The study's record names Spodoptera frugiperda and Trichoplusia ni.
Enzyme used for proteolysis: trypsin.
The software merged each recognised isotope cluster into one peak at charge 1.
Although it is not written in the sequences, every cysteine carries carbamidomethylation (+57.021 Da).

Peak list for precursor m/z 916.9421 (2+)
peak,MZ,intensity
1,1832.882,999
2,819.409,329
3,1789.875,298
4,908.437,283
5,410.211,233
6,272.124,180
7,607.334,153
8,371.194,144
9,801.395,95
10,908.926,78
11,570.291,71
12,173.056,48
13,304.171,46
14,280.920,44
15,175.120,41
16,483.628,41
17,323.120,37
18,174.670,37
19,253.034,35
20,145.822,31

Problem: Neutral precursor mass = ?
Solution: With 1.00728 as the proton mass, (m/z − 1.00728) × 2 = 1831.870 Da.

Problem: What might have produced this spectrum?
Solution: {"[Carbamyl]-EVVQALESDPDFRER": "high, 90%"}

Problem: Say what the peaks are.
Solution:
173.06	b1
175.12	y1
272.12	b2
371.19	b3
570.29	b5
607.33	y4
819.41	y6
908.44	precursor-NH3^2
1832.88	precursor